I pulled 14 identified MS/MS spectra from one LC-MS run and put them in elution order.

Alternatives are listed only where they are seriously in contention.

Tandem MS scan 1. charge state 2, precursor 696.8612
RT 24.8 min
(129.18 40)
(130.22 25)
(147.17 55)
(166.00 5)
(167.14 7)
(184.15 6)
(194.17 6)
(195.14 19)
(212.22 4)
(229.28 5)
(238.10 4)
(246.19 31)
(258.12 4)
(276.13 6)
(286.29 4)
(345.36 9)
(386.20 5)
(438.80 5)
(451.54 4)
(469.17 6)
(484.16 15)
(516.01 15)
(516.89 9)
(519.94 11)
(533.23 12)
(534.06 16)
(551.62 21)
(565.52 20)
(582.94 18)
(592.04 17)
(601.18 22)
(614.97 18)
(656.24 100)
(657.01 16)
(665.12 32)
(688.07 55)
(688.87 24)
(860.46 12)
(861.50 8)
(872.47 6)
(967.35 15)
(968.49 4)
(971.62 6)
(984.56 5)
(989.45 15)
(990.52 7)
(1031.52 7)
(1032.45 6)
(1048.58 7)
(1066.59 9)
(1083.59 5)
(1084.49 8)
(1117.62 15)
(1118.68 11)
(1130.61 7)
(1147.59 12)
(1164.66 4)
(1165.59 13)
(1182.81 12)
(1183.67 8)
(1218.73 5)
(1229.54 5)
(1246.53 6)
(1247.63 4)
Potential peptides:
* QM[Oxidation]KETREEVVK [0.99]
Modifications: oxidation on M2 | Formula: C57H101N17O21S | Precursor mass error: -0.0 ppm | Share of listed intensity explained: 38% | Order taken from the database: Q1-M2, T5-E8
What each peak is: 129.18 [y1-H2O], 147.17 [y1], 246.19 [y2], 258.12 [b2-H2O], 276.13 [b2], 345.36 [y3], 386.20 [b3-H2O], 533.23 [b4], 688.07 [p-H2O++], 860.46 [y7], 861.50 [y7 isotope], 971.62 [y8-H2O], 989.45 [y8], 990.52 [y8 isotope], 1031.52 [b8-NH3], 1032.45 [b8-NH3 isotope], 1048.58 [b8], 1117.62 [y9], 1118.68 [y9 isotope], 1130.61 [b9-NH3], 1147.59 [b9], 1229.54 [b10-NH3], 1246.53 [b10]

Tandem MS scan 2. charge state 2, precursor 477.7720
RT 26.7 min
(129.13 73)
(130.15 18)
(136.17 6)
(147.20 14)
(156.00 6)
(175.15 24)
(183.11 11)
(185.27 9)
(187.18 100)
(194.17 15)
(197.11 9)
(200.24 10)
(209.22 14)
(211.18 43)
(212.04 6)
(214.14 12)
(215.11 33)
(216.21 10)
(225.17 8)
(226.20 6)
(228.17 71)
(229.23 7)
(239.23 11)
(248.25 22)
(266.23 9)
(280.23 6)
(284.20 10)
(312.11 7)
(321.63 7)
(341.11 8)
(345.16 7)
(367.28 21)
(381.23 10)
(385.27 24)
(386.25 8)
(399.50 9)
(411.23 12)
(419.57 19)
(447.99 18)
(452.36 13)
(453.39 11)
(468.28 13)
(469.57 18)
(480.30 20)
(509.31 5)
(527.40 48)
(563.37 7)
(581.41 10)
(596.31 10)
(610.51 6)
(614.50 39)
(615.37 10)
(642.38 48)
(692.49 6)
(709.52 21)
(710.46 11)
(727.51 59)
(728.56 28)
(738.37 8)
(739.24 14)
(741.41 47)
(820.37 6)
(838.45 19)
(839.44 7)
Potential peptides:
* VQLSAAHTK [0.99]
Modifications: none | Formula: C41H71N13O13 | Precursor mass error: +0.0 ppm | Share of listed intensity explained: 43% | Order taken from the database: V1-Q2
What each peak is: 129.13 [y1-H2O], 147.20 [y1], 200.24 [a2], 211.18 [b2-NH3], 228.17 [b2], 248.25 [y2], 367.28 [y3-H2O], 385.27 [y3], 386.25 [y3 isotope], 411.23 [b4-NH3], 509.31 [y5-H2O], 527.40 [y5], 614.50 [y6], 615.37 [y6 isotope], 709.52 [y7-H2O], 727.51 [y7], 728.56 [y7 isotope]

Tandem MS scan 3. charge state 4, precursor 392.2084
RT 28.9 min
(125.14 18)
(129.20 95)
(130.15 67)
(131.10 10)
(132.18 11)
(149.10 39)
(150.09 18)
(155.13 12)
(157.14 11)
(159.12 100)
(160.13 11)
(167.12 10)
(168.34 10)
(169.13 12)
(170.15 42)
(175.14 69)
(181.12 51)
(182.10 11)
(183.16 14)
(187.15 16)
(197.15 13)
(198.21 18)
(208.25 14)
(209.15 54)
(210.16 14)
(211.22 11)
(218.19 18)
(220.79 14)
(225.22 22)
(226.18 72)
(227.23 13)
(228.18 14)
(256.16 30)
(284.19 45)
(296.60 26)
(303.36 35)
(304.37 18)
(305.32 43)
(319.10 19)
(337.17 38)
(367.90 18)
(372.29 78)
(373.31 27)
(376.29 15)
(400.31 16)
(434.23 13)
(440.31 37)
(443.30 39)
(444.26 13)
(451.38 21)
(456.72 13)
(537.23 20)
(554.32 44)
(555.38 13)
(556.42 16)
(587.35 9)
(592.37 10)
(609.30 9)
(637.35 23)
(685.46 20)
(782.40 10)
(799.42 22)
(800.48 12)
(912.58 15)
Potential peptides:
* QNKPWLNMNHKR [0.99]
Modifications: none | Formula: C68H108N24O17S | Precursor mass error: -0.0 ppm | Share of listed intensity explained: 27% | Order taken from the database: Q1-W5
What each peak is: 157.14 [y1-H2O], 159.12 [imm. W], 175.14 [y1], 220.79 [y3++], 303.36 [y2], 400.31 [y6++], 440.31 [y3], 456.72 [y7++], 554.32 [y4], 555.38 [y4 isotope], 637.35 [b5-NH3], 685.46 [y5], 782.40 [y6-NH3], 799.42 [y6], 800.48 [y6 isotope], 912.58 [y7]

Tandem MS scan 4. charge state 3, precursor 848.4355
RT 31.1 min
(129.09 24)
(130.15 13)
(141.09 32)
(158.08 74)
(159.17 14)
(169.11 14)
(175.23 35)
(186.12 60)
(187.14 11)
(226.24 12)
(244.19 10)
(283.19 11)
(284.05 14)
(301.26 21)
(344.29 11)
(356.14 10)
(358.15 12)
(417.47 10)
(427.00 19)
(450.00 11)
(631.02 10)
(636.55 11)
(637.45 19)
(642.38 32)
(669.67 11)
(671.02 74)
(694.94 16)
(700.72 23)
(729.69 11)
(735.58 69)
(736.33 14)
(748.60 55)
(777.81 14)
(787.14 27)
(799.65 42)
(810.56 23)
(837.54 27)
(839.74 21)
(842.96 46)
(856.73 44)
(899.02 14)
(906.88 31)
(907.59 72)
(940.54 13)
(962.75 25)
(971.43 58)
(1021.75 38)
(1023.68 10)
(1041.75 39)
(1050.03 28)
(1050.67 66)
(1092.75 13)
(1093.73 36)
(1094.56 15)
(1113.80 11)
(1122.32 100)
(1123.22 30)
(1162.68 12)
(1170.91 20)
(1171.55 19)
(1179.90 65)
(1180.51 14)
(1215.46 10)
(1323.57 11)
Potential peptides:
* NADGSGTQTNKEGGQTVIIRNVQR [0.99]
Modifications: none | Formula: C102H175N37O39 | Precursor mass error: -0.0 ppm | Share of listed intensity explained: 57% | Order taken from the database: G14-V17, I18-Q23
What each peak is: 158.08 [a2], 169.11 [b2-NH3], 175.23 [y1], 186.12 [b2], 283.19 [b3-H2O], 284.05 [b3-NH3], 301.26 [b3], 358.15 [b4], 450.00 [y7++], 631.02 [b13++], 642.38 [y11++], 671.02 [y12++], 700.72 [y19+++], 729.69 [y20+++], 735.58 [y13++], 748.60 [y21+++], 799.65 [y14++], 810.56 [y23+++], 856.73 [y15++], 906.88 [y16++], 971.43 [y17++], 1021.75 [y18++], 1050.03 [y19++], 1093.73 [y20++], 1122.32 [y21++], 1179.90 [y22++], 1215.46 [y23++]

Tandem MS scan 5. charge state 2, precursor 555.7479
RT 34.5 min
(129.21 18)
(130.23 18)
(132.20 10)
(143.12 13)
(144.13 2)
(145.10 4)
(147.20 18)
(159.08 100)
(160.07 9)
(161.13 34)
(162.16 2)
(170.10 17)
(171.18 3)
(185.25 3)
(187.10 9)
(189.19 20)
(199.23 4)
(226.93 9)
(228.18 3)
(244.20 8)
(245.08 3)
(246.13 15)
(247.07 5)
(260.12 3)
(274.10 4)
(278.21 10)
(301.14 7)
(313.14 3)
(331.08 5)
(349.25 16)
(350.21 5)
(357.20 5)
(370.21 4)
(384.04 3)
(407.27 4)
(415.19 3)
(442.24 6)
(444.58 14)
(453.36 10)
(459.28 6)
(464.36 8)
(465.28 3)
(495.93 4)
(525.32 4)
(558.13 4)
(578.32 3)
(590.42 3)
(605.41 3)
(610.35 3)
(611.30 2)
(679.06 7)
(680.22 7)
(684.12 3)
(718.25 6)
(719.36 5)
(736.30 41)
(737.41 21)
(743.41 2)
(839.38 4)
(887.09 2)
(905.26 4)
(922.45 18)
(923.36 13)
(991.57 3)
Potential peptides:
* TSWGTNDAMK [0.99]
Modifications: none | Formula: C46H71N13O17S | Precursor mass error: +0.1 ppm | Share of listed intensity explained: 56% | Order taken from the database: T1-S2, G4-T5
What each peak is: 129.21 [y1-H2O], 147.20 [y1], 159.08 [imm. W], 161.13 [a2], 189.19 [b2], 260.12 [y2-H2O], 278.21 [y2], 349.25 [y3], 350.21 [y3 isotope], 357.20 [b3-H2O], 464.36 [y4], 465.28 [y4 isotope], 578.32 [y5], 736.30 [y7], 737.41 [y7 isotope], 922.45 [y8], 923.36 [y8 isotope], 991.57 [y9-H2O]

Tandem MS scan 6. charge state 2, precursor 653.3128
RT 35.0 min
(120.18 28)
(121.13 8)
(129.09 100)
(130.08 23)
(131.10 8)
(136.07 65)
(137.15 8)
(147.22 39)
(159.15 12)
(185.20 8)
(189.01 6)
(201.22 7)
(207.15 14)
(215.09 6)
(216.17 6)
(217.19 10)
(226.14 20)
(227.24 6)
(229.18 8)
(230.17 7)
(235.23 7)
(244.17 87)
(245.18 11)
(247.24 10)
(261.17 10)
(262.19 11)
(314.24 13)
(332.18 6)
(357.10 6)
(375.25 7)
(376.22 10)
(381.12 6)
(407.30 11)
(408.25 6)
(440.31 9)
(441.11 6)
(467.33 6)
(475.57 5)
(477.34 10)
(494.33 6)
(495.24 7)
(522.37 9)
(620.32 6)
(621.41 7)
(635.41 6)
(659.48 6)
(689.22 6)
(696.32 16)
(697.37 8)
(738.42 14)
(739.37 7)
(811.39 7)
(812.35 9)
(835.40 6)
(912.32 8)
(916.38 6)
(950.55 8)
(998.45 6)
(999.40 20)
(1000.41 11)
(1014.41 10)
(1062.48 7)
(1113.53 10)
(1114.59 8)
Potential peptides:
* KYM[Oxidation]EPFSYPK [0.99]
Modifications: oxidation on M3 | Formula: C62H88N12O17S | Precursor mass error: -0.0 ppm | Share of listed intensity explained: 49% | Order taken from the database: K1-Y2, M3-E4, P5-F6
What each peak is: 120.18 [imm. F], 129.09 [y1-H2O], 136.07 [imm. Y], 147.22 [y1], 226.14 [y2-H2O], 244.17 [y2], 407.30 [y3], 477.34 [y4-NH3], 494.33 [y4], 738.42 [y6], 739.37 [y6 isotope], 812.35 [b6], 1014.41 [y8], 1062.48 [b8]

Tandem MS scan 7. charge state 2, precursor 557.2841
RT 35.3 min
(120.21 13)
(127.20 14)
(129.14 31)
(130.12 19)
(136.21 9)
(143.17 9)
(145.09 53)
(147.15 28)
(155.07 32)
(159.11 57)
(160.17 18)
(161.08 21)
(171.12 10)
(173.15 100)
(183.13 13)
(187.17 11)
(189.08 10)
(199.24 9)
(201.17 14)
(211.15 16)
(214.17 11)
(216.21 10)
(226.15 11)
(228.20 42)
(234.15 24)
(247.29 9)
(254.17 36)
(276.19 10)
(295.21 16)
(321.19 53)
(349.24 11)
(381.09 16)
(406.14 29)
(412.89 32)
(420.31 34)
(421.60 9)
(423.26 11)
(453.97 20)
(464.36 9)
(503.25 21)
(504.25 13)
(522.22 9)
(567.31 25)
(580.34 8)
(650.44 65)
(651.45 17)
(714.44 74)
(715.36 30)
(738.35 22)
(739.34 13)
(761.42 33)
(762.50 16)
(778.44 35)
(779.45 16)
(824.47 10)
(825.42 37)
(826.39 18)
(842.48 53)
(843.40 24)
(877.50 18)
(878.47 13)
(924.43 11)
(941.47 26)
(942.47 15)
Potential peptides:
* ATVQFM[Oxidation]VSSK [0.99]
Modifications: oxidation on M6 | Formula: C48H80N12O16S | Precursor mass error: +0.0 ppm | Share of listed intensity explained: 45% | Order taken from the database: A1-T2
What each peak is: 120.21 [imm. F], 129.14 [y1-H2O], 145.09 [a2], 147.15 [y1], 155.07 [b2-H2O], 173.15 [b2], 216.21 [y2-H2O], 234.15 [y2], 254.17 [b3-H2O], 321.19 [y3], 420.31 [y4], 567.31 [y5], 714.44 [y6], 715.36 [y6 isotope], 824.47 [y7-H2O], 842.48 [y7], 843.40 [y7 isotope], 941.47 [y8], 942.47 [y8 isotope]

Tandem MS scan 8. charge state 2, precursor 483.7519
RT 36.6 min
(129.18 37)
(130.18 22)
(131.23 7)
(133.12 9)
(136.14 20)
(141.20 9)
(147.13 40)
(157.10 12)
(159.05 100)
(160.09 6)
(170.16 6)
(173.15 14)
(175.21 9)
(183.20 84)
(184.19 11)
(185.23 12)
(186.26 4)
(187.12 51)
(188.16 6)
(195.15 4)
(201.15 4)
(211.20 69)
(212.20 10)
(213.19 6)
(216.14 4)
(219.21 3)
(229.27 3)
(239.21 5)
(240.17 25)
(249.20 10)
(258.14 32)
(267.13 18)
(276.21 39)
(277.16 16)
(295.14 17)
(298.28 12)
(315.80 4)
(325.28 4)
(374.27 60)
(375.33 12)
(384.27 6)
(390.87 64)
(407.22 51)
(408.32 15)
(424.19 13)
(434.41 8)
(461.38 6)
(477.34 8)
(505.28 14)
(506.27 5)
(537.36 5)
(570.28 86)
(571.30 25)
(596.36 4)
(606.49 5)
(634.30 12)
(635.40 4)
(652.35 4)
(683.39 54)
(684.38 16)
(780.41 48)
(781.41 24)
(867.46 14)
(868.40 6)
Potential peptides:
* VSPLYMEK [0.99]
Modifications: none | Formula: C44H71N9O13S | Precursor mass error: +0.0 ppm | Share of listed intensity explained: 55% | Order taken from the database: none
What each peak is: 129.18 [y1-H2O], 136.14 [imm. Y], 147.13 [y1], 159.05 [a2], 187.12 [b2], 258.14 [y2-H2O], 276.21 [y2], 390.87 [y6++], 407.22 [y3], 408.32 [y3 isotope], 434.41 [y7++], 570.28 [y4], 571.30 [y4 isotope], 683.39 [y5], 684.38 [y5 isotope], 780.41 [y6], 781.41 [y6 isotope], 867.46 [y7], 868.40 [y7 isotope]

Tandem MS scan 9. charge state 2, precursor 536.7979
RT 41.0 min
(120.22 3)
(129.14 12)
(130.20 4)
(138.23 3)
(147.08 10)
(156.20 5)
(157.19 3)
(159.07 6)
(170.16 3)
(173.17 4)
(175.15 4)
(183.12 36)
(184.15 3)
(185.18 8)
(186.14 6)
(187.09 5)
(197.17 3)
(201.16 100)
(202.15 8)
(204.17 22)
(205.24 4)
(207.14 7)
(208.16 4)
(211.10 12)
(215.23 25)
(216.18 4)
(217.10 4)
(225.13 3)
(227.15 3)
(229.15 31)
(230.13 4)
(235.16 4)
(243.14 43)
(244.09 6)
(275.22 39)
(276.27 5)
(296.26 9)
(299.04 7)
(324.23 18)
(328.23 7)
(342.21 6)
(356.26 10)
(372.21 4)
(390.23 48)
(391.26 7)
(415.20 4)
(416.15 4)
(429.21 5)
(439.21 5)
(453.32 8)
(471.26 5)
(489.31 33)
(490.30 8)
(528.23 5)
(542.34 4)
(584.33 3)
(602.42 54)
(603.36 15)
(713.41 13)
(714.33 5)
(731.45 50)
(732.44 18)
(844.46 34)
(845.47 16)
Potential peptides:
* EVIELVDAGK [0.99]
Modifications: none | Formula: C47H81N11O17 | Precursor mass error: +0.1 ppm | Share of listed intensity explained: 66% | Order taken from the database: E1-V2
What each peak is: 129.14 [y1-H2O], 147.08 [y1], 201.16 [a2], 204.17 [y2], 211.10 [b2-H2O], 229.15 [b2], 275.22 [y3], 324.23 [b3-H2O], 342.21 [b3], 372.21 [y4-H2O], 390.23 [y4], 391.26 [y4 isotope], 453.32 [b4-H2O], 489.31 [y5], 490.30 [y5 isotope], 602.42 [y6], 603.36 [y6 isotope], 713.41 [y7-H2O], 731.45 [y7], 732.44 [y7 isotope], 844.46 [y8], 845.47 [y8 isotope]

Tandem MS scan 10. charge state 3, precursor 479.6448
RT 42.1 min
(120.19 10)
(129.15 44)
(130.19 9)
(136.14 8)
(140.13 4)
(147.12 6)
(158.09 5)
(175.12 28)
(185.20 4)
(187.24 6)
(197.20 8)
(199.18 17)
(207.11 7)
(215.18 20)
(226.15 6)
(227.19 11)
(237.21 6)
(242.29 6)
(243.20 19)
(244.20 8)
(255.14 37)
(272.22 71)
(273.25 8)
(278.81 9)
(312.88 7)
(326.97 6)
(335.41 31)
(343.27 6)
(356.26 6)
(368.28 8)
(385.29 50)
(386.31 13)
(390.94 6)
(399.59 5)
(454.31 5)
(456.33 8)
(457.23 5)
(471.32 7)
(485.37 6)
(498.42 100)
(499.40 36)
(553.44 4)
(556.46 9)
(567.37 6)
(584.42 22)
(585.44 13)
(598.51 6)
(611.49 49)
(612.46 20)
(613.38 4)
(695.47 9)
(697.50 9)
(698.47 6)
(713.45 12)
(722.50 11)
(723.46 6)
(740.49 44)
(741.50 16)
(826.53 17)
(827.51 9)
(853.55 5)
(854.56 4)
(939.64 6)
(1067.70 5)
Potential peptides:
* IKKDIIEILVPR [0.95]
Modifications: none | Formula: C67H121N17O17 | Precursor mass error: -0.0 ppm | Share of listed intensity explained: 17% | Order taken from the database: I1-K2, I5-V10
What each peak is: 158.09 [y1-NH3], 175.12 [y1], 242.29 [b2], 255.14 [y2-NH3], 272.22 [y2], 485.37 [b4], 1067.70 [y9]

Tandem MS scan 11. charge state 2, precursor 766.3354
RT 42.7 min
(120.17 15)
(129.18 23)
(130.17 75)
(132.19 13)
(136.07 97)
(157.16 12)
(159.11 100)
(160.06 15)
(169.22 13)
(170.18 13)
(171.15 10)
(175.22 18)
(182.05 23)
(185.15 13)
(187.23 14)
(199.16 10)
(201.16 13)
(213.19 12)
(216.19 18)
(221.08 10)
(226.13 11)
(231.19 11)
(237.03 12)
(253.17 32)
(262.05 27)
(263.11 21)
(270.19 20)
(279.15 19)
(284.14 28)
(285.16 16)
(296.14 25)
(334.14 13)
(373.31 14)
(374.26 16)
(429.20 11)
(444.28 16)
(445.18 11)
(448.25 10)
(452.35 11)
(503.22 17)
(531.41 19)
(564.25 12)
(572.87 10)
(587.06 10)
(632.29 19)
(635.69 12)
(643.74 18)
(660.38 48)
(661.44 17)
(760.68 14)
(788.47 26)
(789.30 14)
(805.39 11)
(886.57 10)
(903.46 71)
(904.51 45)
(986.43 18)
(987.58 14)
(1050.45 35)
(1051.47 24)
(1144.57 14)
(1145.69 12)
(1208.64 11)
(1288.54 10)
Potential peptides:
* IRNFEQDM[Oxidation]WNY [0.99]
Modifications: oxidation on M8 | Formula: C68H94N18O21S | Precursor mass error: +0.1 ppm | Share of listed intensity explained: 47% | Order taken from the database: I1-R2, N3-F4
What each peak is: 120.17 [imm. F], 136.07 [imm. Y], 159.11 [imm. W], 182.05 [y1], 253.17 [b2-NH3], 270.19 [b2], 279.15 [y2-NH3], 296.14 [y2], 452.35 [b7++], 531.41 [b4], 660.38 [b5], 661.44 [b5 isotope], 788.47 [b6], 789.30 [b6 isotope], 903.46 [b7], 904.51 [b7 isotope], 1050.45 [b8], 1051.47 [b8 isotope]

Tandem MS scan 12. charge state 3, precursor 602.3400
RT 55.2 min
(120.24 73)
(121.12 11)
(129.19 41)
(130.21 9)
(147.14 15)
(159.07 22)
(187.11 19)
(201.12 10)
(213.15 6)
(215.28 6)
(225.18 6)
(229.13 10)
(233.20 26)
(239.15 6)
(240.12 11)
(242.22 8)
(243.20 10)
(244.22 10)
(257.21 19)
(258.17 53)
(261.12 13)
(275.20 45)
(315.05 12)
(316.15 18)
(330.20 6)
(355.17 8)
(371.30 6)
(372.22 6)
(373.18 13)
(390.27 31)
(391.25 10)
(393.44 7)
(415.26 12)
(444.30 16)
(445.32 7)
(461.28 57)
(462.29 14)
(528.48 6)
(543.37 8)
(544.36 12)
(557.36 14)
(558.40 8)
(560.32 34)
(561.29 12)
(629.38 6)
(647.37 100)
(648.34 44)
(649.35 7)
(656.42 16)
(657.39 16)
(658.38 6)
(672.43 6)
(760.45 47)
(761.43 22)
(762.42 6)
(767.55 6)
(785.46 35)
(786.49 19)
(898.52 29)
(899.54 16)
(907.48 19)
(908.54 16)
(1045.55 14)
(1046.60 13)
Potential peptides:
* LKSDLVELFLSVADQK [0.99]
Modifications: none | Formula: C82H137N19O26 | Precursor mass error: -0.0 ppm | Share of listed intensity explained: 72% | Order taken from the database: L1-K2, S3-D4
What each peak is: 120.24 [imm. F], 129.19 [y1-H2O], 147.14 [y1], 225.18 [b2-NH3], 242.22 [b2], 257.21 [y2-H2O], 258.17 [y2-NH3], 275.20 [y2], 372.22 [y3-H2O], 373.18 [y3-NH3], 390.27 [y3], 391.25 [y3 isotope], 393.44 [b7++], 444.30 [b4], 461.28 [y4], 462.29 [y4 isotope], 543.37 [y5-NH3], 557.36 [b5], 560.32 [y5], 561.29 [y5 isotope], 629.38 [y6-H2O], 647.37 [y6], 648.34 [y6 isotope], 656.42 [b6], 672.43 [y12-H2O++], 760.45 [y7], 761.43 [y7 isotope], 767.55 [b7-H2O], 785.46 [b7], 786.49 [b7 isotope], 898.52 [b8], 899.54 [b8 isotope], 907.48 [y8], 1045.55 [b9]

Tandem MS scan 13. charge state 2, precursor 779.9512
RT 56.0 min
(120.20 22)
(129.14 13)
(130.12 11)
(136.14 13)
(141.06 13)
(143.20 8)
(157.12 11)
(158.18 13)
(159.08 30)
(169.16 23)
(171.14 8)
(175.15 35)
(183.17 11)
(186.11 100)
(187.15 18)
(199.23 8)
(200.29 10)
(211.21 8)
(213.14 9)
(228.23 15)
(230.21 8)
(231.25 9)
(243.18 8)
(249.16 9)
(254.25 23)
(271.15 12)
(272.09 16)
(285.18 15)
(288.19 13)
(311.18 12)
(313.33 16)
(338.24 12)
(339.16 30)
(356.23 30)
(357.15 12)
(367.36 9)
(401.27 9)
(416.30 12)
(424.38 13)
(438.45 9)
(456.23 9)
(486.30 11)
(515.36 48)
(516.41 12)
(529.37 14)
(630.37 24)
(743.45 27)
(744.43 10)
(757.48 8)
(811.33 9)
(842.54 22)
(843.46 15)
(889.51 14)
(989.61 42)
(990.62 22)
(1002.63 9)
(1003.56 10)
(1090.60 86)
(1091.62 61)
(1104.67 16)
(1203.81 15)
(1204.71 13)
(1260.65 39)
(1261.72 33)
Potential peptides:
* ANIGITFVLDQVIR [0.99]
Modifications: none | Formula: C71H119N19O20 | Precursor mass error: -0.0 ppm | Share of listed intensity explained: 63% | Order taken from the database: A1-N2, Q11-V12
What each peak is: 120.20 [imm. F], 157.12 [y1-H2O], 158.18 [a2 or y1-NH3], 169.16 [b2-NH3], 175.15 [y1], 186.11 [b2], 271.15 [a3 or y2-NH3], 288.19 [y2], 338.24 [b4-H2O], 339.16 [b4-NH3], 356.23 [b4], 515.36 [y4], 516.41 [y4 isotope], 630.37 [y5], 743.45 [y6], 744.43 [y6 isotope], 842.54 [y7], 843.46 [y7 isotope], 989.61 [y8], 990.62 [y8 isotope], 1090.60 [y9], 1091.62 [y9 isotope], 1203.81 [y10], 1204.71 [y10 isotope], 1260.65 [y11], 1261.72 [y11 isotope]

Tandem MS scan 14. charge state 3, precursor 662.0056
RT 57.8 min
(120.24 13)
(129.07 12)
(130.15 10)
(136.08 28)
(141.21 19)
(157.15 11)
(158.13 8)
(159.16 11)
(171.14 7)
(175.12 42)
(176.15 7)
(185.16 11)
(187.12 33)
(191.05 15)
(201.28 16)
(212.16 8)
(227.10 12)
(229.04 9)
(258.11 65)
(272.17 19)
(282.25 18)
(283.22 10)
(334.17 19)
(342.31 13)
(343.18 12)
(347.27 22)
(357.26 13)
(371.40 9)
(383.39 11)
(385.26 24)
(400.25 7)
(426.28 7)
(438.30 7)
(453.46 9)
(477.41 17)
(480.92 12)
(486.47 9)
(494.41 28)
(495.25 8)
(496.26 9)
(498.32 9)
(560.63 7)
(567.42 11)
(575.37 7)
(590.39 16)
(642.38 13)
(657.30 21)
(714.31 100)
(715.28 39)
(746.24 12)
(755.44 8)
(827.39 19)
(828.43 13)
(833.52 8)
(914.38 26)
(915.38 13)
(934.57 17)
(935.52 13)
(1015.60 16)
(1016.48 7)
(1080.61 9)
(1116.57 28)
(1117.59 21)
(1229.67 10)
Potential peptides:
* ADALGVDIITTSLGYFGDR [0.99]
Modifications: none | Formula: C88H138N22O30 | Precursor mass error: +0.0 ppm | Share of listed intensity explained: 55% | Order taken from the database: A1-D2, L4-D7, G17-D18
What each peak is: 136.08 [imm. Y], 157.15 [y1-H2O], 159.16 [a2], 175.12 [y1], 187.12 [b2], 258.11 [b3], 272.17 [y2-H2O], 347.27 [y3], 400.25 [a5], 642.38 [b7], 657.30 [y5], 714.31 [y6], 715.28 [y6 isotope], 746.24 [b15++], 755.44 [b8], 827.39 [y7], 828.43 [y7 isotope], 914.38 [y8], 915.38 [y8 isotope], 1015.60 [y9], 1016.48 [y9 isotope], 1116.57 [y10], 1117.59 [y10 isotope], 1229.67 [y11]

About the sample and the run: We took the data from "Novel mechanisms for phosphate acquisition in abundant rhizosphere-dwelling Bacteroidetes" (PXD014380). Sample from Flavobacterium sp. 316. The digesting enzyme was trypsin. Instrument for these spectra: Orbitrap Fusion ETD. Low-resolution MS/MS; allow 0.5 m/z on fragment masses.